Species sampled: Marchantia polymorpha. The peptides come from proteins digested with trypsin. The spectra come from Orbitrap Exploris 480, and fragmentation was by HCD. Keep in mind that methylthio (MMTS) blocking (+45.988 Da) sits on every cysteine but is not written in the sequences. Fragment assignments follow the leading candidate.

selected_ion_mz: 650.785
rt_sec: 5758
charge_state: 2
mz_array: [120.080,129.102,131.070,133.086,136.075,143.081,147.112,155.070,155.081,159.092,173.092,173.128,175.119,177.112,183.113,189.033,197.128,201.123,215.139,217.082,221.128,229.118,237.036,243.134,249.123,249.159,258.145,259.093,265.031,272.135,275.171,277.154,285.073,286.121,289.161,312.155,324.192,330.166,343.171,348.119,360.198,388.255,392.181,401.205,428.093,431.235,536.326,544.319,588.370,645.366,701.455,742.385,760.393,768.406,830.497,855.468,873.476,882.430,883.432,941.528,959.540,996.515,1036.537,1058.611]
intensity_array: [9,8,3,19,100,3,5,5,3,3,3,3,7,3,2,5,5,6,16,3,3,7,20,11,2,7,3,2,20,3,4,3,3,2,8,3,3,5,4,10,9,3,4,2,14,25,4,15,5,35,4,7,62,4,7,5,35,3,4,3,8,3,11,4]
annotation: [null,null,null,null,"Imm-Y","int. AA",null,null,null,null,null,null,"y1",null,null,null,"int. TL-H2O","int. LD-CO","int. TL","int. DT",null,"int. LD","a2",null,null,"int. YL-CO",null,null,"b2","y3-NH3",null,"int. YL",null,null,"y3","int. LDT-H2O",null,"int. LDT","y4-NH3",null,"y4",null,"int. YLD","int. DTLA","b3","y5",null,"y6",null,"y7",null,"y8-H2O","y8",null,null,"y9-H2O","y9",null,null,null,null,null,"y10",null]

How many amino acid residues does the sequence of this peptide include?
12 residues in total.

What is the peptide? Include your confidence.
{"DCYLDTLAAGGR": 0.99}

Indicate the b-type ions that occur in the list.
b2 and b3.

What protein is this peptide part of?
Uncharacterized protein (AXG93_593s1040, A0A176WP54), residues 179 to 190.

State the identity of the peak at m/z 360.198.
The peak at m/z 360.198 is assigned to y4, which represents the last 4 residues (AGGR), charge 1+.

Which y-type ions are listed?
y1, y3, y4, y5, y6, y7, y8, y9 and y10.